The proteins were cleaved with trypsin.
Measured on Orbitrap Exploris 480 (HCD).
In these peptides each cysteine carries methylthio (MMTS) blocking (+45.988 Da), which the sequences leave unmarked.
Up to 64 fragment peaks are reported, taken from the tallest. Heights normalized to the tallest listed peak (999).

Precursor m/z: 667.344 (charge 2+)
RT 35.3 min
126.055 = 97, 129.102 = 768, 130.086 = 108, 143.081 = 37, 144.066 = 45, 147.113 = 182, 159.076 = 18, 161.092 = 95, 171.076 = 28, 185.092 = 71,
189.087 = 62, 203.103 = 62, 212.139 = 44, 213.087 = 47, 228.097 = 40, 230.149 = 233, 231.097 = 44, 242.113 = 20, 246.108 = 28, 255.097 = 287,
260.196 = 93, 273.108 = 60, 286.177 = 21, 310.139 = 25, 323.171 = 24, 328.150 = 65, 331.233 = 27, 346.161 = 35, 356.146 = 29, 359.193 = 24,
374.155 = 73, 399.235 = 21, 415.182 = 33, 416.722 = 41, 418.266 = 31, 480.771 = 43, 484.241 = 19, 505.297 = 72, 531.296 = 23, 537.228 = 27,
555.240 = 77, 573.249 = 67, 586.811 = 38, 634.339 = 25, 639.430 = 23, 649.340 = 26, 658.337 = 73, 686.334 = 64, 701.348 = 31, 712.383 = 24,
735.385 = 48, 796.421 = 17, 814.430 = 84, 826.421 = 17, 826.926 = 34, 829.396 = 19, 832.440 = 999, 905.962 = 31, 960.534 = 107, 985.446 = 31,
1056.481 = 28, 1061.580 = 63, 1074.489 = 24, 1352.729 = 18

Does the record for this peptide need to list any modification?
Affirmative: acetylation on the N-terminus.

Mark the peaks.
147.113: y1, 260.196: y2, 331.233: y3, 418.266: y4, 505.297: y5, 634.339: y6, 735.385: y7, 832.440: y8, 416.722: y8^2+, 960.534: y9, 480.771: y9^2+, 1061.580: y10, 531.296: y10^2+, 144.066: b1, 273.108: b2, 374.155: b3, 829.396: b7, 1074.489: b10, 129.102: y1-H2O, 130.086: y1-NH3, 359.193: y7-H2O^2+, 814.430: y8-H2O, 586.811: y11-H2O^2+, 255.097: b2-H2O, 356.146: b3-H2O, 484.241: b4-H2O, 985.446: b9-H2O, 1056.481: b10-H2O, 346.161: a3, 658.337: prec-H2O^2+, 159.076: int. SA, 203.103: int. ET-CO, 212.139: int. TK-H2O, 213.087: int. ET-H2O, 228.097: int. SSA-H2O, 230.149: int. TK, 231.097: int. ET, 246.108: int. SSA, 310.139: int. PTE-H2O, 328.150: int. PTE, 415.182: int. PTES, 573.249: int. PTESSA

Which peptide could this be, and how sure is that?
{"[+42.0106]-TETKPTESSALK": "99%"}

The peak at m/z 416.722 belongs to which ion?
m/z 416.722 represents y8^2+, namely the last 8 residues (PTESSALK), charge 2+.

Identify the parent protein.
GDP-mannose 4,6-dehydratase (AXG93_673s1280, A0A176WK22), residues 88 to 99.

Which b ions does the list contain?
b1, b2, b3, b7 and b10.